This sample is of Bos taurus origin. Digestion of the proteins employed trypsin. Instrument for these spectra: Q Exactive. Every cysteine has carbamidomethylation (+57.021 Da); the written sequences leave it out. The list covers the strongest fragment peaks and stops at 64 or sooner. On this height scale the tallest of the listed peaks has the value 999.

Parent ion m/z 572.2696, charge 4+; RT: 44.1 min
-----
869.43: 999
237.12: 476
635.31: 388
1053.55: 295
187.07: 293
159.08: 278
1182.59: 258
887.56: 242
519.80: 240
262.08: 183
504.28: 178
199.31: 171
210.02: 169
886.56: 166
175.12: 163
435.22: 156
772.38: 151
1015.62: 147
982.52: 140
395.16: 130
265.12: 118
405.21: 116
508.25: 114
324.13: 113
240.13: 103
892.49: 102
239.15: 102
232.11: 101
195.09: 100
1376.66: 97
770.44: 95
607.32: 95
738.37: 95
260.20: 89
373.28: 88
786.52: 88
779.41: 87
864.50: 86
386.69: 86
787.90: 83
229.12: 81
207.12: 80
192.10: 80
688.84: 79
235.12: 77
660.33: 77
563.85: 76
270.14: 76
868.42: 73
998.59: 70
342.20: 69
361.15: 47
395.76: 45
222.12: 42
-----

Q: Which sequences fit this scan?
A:
1. GETYTCVVGHEALPHMVTER - 99%

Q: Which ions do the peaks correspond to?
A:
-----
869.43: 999 y7
237.12: 476 int TY-CO
635.31: 388 y5
1053.55: 295 y9
187.07: 293 b2
159.08: 278 a2
1182.59: 258 y10
887.56: 242 none
519.80: 240 none
262.08: 183 int TC
504.28: 178 y4
199.31: 171 none
210.02: 169 none
886.56: 166 none
175.12: 163 y1
435.22: 156 y7^2
772.38: 151 y6
1015.62: 147 none
982.52: 140 y8
395.16: 130 int GHEA
265.12: 118 int TY
405.21: 116 y3
508.25: 114 none
324.13: 113 int GHE
240.13: 103 none
892.49: 102 none
239.15: 102 none
232.11: 101 none
195.09: 100 int GH
1376.66: 97 y12
770.44: 95 none
607.32: 95 none
738.37: 95 y13^2
260.20: 89 none
373.28: 88 none
786.52: 88 none
779.41: 87 none
864.50: 86 none
386.69: 86 y6^2
787.90: 83 y14^2
229.12: 81 none
207.12: 80 int PH-CO
192.10: 80 none
688.84: 79 y12^2
235.12: 77 int PH
660.33: 77 y11^2
563.85: 76 none
270.14: 76 none
868.42: 73 none
998.59: 70 none
342.20: 69 none
361.15: 47 int TCV
395.76: 45 none
222.12: 42 none
-----

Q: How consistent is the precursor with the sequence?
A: The error is -3.3 ppm, given a calculated m/z of 572.2715.